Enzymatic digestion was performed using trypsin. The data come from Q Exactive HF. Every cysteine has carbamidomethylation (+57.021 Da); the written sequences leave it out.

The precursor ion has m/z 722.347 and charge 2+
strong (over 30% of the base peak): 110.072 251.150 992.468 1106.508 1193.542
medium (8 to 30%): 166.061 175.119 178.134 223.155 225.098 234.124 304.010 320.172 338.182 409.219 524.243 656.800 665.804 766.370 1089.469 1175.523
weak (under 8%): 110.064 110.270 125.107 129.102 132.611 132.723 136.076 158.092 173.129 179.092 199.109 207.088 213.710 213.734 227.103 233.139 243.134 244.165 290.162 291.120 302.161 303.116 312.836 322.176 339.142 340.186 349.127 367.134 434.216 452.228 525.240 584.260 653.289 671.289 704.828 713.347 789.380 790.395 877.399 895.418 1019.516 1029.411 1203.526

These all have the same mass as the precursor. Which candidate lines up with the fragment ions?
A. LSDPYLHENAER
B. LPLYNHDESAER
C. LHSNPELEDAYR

It's C: LHSNPELEDAYR.

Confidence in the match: very strong, 99%
Peak labels: b2 = 251.150, y10 = 1193.542, y8 = 992.468, H immonium = 110.072, b10 = 1106.508, y3 = 409.219, b3 = 338.182, a2 = 223.155, int HS = 225.098, y6 = 766.370, y11^2+ = 665.804, y4 = 524.243, y11-18^2+ = 656.800, y1 = 175.119, b3-18 = 320.172, y10-18 = 1175.523, b4-18 = 434.216, y5 = 653.289, Y immonium = 136.076, y7 = 895.418, b4 = 452.228, int PELED = 584.260, precursor-18^2+ = 713.347, int HSN = 339.142, y7-18 = 877.399, int PE-28 = 199.109, y1-17 = 158.092, b2-18 = 233.139, int PEL-18 = 322.176, int HS-18 = 207.088, int PEL = 340.186, int PE = 227.103, int EL = 243.134